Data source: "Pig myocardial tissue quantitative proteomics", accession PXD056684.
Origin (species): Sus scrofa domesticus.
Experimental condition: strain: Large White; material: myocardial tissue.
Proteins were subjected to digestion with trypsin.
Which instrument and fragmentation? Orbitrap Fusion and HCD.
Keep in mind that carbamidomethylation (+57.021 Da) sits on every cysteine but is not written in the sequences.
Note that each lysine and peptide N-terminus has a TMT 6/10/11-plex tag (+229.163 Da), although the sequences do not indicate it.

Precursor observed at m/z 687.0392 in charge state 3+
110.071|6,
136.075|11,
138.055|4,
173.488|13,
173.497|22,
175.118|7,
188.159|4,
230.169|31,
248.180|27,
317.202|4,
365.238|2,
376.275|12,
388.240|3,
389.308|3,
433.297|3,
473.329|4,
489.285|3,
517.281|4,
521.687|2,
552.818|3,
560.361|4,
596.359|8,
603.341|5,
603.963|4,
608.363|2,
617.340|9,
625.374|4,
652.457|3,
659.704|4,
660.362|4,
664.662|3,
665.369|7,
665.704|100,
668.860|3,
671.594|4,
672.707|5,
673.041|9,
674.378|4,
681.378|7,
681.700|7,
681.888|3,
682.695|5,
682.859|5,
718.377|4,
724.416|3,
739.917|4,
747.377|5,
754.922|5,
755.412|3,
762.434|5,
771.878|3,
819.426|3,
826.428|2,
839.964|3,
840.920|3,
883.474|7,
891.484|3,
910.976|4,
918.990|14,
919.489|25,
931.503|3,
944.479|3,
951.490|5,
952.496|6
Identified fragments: [(376.275, "y1 +K"), (826.428, "y5"), (317.202, "b1 +S"), (388.240, "b2 +A"), (517.281, "b3 +E"), (747.377, "b5 +TE"), (552.818, "b6^2+ +K"), (617.340, "b7^2+ +E"), (682.859, "b8^2+ +M"), (718.377, "b9^2+ +A"), (560.361, "y3-CH4SO"), (762.434, "y5-CH4SO"), (891.484, "y6-CH4SO"), (489.285, "a3"), (665.704, "precursor-CH4SO^3+"), (230.169, "cleaved tag")]
Ranking:
- SAETEKEMATM[Oxidation]K (60%)
- SAETEKEM[Oxidation]ATMK (30%)
The peaks do not settle the modification site.
Neutral mass: 2058.096 Da